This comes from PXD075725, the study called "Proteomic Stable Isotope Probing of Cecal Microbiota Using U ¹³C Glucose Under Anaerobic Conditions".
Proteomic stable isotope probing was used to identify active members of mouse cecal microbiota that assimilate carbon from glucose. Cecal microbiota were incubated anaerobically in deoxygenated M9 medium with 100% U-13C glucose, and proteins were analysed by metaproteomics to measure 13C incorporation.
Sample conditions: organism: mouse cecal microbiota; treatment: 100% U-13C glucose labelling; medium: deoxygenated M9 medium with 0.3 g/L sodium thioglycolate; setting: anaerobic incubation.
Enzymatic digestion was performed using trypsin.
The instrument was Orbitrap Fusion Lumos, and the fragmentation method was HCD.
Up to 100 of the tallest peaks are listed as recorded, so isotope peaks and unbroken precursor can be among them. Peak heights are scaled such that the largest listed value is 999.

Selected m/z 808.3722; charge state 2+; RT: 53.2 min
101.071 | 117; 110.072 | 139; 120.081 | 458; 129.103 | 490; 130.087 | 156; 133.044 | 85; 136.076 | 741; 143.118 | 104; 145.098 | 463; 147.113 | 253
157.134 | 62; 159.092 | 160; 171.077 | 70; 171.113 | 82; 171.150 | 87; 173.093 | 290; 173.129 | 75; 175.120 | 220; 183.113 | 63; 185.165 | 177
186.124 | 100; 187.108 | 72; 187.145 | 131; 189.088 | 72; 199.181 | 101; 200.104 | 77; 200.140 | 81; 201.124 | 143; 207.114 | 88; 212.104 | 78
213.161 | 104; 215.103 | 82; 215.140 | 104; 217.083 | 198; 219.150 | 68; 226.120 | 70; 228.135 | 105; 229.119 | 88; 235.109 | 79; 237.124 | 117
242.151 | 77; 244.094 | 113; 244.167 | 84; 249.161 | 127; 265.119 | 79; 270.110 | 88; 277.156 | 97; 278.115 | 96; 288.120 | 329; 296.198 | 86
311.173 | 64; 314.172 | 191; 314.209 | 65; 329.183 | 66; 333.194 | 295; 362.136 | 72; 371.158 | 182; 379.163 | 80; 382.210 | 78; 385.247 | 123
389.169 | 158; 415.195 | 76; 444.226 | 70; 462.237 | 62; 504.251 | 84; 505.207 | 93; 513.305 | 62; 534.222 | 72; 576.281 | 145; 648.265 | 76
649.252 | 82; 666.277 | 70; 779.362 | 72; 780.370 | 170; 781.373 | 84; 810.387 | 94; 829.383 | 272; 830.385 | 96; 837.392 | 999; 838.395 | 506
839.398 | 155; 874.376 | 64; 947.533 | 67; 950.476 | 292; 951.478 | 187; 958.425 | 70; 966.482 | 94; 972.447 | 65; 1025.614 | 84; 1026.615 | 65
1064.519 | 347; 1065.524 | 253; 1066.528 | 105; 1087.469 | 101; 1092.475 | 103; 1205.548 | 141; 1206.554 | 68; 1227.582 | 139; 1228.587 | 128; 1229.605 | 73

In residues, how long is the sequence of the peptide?
Its length is 14 residues.

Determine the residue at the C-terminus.
K = lysine.

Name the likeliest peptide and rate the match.
TADTYNIGGFNEWK
Assignment confidence: high

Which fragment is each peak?
147.113 y1, 333.194 y2, 462.237 y3, 576.281 y4, 780.370 y6, 837.392 y7, 950.476 y8, 1064.519 y9, 1227.582 y10, 173.093 b2, 288.120 b3, 389.169 b4, 666.277 b6, 779.362 b7, 129.103 y1-H2O, 130.087 y1-NH3, 444.226 y3-H2O, 270.110 b3-H2O, 371.158 b4-H2O, 534.222 b5-H2O, 648.265 b6-H2O, 649.252 b6-NH3, 145.098 a2, 143.118 IG-CO internal, 171.113 IG internal, 189.088 DT-CO internal, 200.140 NI-CO internal, 217.083 DT internal, 228.135 NI internal, 237.124 TY-CO internal, 244.094 NE internal, 265.119 TY internal, 278.115 YN internal, 379.163 TYN internal, 120.081 immonium F, 136.076 immonium Y, 159.092 immonium W, 781.373 y6 13C, 838.395 y7 13C, 839.398 y7 13C2, 951.478 y8 13C, 1065.524 y9 13C, 1066.528 y9 13C2, 1228.587 y10 13C

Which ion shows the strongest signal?
That peak, m/z 837.392, is y7: the last 7 residues (GGFNEWK), charge 1+.

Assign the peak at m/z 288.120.
The peak at m/z 288.120 comes from b3, that is, the first 3 residues (TAD), charge 1+.

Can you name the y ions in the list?
y1, y2, y3, y4, y6, y7, y8, y9 and y10.